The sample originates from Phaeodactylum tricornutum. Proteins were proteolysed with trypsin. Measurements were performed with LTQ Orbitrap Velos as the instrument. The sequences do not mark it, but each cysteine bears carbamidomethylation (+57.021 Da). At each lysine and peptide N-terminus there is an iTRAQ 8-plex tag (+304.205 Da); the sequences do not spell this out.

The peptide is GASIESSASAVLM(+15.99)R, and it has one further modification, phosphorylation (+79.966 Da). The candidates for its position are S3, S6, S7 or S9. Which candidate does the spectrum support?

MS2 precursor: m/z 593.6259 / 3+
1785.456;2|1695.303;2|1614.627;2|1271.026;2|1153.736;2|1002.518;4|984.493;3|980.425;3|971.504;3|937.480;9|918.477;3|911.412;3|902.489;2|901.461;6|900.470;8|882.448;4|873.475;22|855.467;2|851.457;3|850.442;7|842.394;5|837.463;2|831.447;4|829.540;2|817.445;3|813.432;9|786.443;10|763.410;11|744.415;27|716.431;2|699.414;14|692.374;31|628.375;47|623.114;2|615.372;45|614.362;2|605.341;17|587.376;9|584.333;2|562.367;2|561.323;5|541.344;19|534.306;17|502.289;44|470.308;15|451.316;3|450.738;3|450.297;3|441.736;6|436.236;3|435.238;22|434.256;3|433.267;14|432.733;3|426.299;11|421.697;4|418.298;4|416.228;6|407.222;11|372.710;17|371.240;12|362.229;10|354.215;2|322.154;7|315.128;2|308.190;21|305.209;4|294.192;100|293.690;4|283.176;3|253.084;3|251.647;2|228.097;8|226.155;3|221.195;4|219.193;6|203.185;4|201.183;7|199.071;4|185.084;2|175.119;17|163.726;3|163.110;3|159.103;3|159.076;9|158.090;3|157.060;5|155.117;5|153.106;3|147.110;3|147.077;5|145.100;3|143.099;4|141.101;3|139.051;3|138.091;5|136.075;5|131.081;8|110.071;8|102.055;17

Checked against b5 at 842.394 and y9 at 937.480: S3 fits, no fit for S6. Putting the modification on S3 matches b5 at 842.394, y8 at 850.442 and y9 at 937.480; putting it on S7 does not. With the modification on S3 there is a fit to y6 at 692.374, y7 at 763.410 and y9 at 937.480; with it on S9 there is not. The position is S3, as in GAS(+79.97)IESSASAVLM(+15.99)R.

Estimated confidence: almost certain, 99%
Peak labels:
mz,ion
102.055,imm E
158.090,y1-NH3
175.119,y1
305.209,cleaved tag
322.154,y2
362.229,b1
371.240,y3-CH4SO
433.267,b2
435.238,y3
470.308,y4-CH4SO
502.289,b3-H3PO4
534.306,y4
541.344,y5-CH4SO
605.341,y5
615.372,b4-H3PO4
628.375,y6-CH4SO
692.374,y6
699.414,y7-CH4SO
744.415,b5-H3PO4
763.410,y7
786.443,y8-CH4SO
831.447,b6-H3PO4
842.394,b5
850.442,y8
873.475,y9-CH4SO
911.412,b6-H2O
918.477,b7-H3PO4
937.480,y9
1002.518,y10-CH4SO